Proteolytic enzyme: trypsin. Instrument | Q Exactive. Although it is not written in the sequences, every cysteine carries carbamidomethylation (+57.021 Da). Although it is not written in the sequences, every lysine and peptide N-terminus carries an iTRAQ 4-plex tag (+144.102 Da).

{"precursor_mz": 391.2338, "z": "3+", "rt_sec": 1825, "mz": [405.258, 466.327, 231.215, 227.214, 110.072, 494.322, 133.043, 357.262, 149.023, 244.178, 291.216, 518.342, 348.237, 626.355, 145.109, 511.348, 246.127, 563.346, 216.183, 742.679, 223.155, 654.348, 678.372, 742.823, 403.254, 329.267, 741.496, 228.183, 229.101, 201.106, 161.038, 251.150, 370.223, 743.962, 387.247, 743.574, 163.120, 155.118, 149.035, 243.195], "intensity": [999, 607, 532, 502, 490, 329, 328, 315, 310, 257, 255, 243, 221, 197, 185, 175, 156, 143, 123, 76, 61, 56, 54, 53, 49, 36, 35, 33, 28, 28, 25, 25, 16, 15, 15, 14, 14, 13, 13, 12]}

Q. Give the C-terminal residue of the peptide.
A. Lysine (K).

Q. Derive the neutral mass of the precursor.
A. By the relation M = (m/z − 1.00728) × 3, M is 1170.680 Da.

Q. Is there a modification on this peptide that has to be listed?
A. No, nothing to report.

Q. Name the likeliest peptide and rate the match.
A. VLHCIGGK [99%]

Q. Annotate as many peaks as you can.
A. H immonium 110.072, C(cam) immonium 133.043, whole tag 145.109, a1 216.183, internal-LH-28 223.155, b1 244.178, internal-LH 251.150, y1 291.216, a2 329.267, y2 348.237, b2 357.262, y3-18 387.247, y3 405.258, a3 466.327, b3 494.322, y4 518.342, a4 626.355, b4 654.348, y5 678.372

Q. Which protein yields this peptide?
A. Bifunctional protein GlmU (glmU, Q50986), residues 26 to 33.

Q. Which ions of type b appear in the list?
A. b1, b2, b3 and b4.